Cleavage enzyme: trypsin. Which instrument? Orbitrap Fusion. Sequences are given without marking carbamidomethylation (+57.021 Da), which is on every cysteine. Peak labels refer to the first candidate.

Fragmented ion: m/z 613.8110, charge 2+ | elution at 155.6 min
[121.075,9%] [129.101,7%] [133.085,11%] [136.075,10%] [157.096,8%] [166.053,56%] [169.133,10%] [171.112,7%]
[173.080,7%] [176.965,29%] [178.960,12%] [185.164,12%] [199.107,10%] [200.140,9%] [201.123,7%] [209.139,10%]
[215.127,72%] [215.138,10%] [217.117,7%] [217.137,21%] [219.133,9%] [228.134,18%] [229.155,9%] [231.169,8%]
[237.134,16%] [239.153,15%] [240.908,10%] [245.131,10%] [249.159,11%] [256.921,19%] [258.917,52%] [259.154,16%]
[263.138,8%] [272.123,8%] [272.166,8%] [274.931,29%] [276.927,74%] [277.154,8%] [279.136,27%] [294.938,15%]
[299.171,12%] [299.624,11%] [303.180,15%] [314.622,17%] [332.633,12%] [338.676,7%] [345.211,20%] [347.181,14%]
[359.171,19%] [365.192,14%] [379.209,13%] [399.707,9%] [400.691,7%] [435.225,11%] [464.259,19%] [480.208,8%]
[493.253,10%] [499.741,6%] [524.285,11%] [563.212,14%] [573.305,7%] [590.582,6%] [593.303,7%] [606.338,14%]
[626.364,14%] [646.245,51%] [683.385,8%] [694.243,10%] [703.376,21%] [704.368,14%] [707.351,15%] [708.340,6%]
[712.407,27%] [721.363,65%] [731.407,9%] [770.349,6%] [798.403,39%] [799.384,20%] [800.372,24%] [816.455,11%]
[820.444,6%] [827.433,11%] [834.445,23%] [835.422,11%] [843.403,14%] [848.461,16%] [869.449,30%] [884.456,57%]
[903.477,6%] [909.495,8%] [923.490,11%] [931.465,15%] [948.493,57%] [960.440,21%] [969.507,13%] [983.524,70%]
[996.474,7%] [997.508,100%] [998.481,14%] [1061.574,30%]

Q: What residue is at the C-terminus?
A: Methionine [M].

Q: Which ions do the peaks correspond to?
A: y1 +M[Oxidation] 166.05, y2 +L 279.14, b3 +IQH 379.21, b4 +N 493.25, b5 +L 606.34, b6 +D 721.36, b7 +I 834.45, b8 +N 948.49, b9 +L 1061.57, y2-CH4SO 215.14, b8-NH3 931.47

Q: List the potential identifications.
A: IQHNLDINLM[Oxidation]
Probability correct: 99%
Other contenders: -

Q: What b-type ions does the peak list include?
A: b3, b4, b5, b6, b7, b8 and b9.

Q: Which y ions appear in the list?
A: y1 and y2.